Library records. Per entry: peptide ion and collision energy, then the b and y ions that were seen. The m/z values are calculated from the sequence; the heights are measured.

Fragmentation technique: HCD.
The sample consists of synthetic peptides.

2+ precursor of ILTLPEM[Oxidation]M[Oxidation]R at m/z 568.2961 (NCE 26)
227.1754: 290 <b2>
328.2231: 290 <b3>
348.1462: 310 <y5(2+)>
404.6882: 70 <y6(2+)>
441.3072: 30 <b4>
455.2121: 40 <y7(2+)>
469.1898: 10 <y3>
511.7541: 30 <y8(2+)>
598.2324: 20 <y4>
695.2851: 1000 <y5>
808.3692: 140 <y6>
909.4169: 480 <y7>
1022.5009: 30 <y8>

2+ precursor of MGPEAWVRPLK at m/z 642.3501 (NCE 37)
147.1128: 140 <y1>
189.0692: 80 <b2>
260.1969: 40 <y2>
286.1220: 150 <b3>
357.2496: 220 <y3>
415.1646: 50 <b4>
435.2714: 40 <y7(2+)>
486.2017: 40 <b5>
499.7927: 20 <y8(2+)>
513.3508: 280 <y4>
548.3191: 280 <y9(2+)>
576.8298: 180 <y10(2+)>
612.4191: 500 <y5>
672.2810: 20 <b6>
771.3494: 10 <b7>
798.4985: 950 <y6>
869.5356: 1000 <y7>
927.4506: 50 <b8>
998.5782: 490 <y8>
1095.6310: 130 <y9>
1137.5874: 20 <b10>
1152.6523: 210 <y10>

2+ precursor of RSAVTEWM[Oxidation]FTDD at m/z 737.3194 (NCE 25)
134.0448: 40 <y1>
244.1404: 30 <b2>
249.0717: 410 <y2>
315.1775: 50 <b3>
350.1194: 450 <y3>
414.2459: 480 <b4>
415.7114: 120 <b7(2+)>
489.2291: 570 <b8(2+)>
497.1878: 390 <y4>
515.2936: 260 <b5>
562.7633: 240 <b9(2+)>
613.2872: 570 <b10(2+)>
644.2232: 210 <y5>
644.3362: 610 <b6>
670.8006: 110 <b11(2+)>
977.4509: 1000 <b8>
1060.3928: 50 <y8>
1124.5193: 520 <b9>
1225.5670: 180 <b10>